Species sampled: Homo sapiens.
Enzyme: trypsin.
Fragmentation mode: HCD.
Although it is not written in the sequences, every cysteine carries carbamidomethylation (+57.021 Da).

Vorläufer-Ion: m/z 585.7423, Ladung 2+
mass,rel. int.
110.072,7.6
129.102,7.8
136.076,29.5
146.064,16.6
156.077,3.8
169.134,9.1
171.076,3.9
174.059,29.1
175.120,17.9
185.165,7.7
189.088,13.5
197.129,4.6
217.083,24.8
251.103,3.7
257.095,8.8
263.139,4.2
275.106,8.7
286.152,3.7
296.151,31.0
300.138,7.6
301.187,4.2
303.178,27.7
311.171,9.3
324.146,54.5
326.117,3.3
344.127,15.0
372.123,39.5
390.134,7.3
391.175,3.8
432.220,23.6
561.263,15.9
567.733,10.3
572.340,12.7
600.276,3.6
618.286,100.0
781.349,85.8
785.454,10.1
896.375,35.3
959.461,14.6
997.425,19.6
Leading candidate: [Acetyl]-MTDYGEEQR
Estimated confidence: 99%
Not ruled out: none in contention
Modified residues: acetylation on the N-terminus
Elemental formula: C47H71N13O20S
Precursor mass error: +3.5 ppm
Explained intensity: 70%
Backbone bonds with an ion: 8 of 8
From protein: RWD domain-containing protein 1 (RWDD1, Q9H446)
Neutral mass: 1169.470 Da
Residues the ladder does not order: none
Assignments: [(175.120, "y1+"), (303.178, "y2+"), (432.220, "y3+"), (561.263, "y4+"), (618.286, "y5+"), (781.349, "y6+"), (391.175, "y6++"), (896.375, "y7+"), (997.425, "y8+"), (174.059, "b1+"), (275.106, "b2+"), (390.134, "b3+"), (286.152, "y2-NH3+"), (600.276, "y5-H2O+"), (257.095, "b2-H2O+"), (372.123, "b3-H2O+"), (146.064, "a1+"), (189.088, "int. TD-CO"), (217.083, "int. TD"), (136.076, "Imm-Y")]